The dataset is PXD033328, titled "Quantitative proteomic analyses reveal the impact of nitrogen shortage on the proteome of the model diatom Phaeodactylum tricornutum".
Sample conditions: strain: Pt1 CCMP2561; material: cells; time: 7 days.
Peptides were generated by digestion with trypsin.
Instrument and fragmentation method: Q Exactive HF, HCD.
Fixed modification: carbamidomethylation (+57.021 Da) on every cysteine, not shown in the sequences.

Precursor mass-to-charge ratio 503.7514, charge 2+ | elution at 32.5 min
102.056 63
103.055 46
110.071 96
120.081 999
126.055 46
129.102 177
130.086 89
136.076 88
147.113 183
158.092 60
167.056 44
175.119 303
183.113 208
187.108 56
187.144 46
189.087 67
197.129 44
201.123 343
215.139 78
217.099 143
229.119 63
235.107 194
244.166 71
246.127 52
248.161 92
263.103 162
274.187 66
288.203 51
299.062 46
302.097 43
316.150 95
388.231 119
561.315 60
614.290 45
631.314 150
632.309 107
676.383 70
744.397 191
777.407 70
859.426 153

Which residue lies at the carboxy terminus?
Arginine (R)

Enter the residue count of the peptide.
The peptide is 8 residues long.

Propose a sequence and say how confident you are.
- FDLENNVR, probability 99%

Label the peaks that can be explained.
immonium F (120.081); int DL-CO (201.123); y1 (175.119); a2 (235.107); y6 (744.397); b2 (263.103); y7 (859.426); y5 (631.314); y3 (388.231); y2 (274.187); int DL (229.119); immonium E (102.056); y1-NH3 (158.092); y5-NH3 (614.290)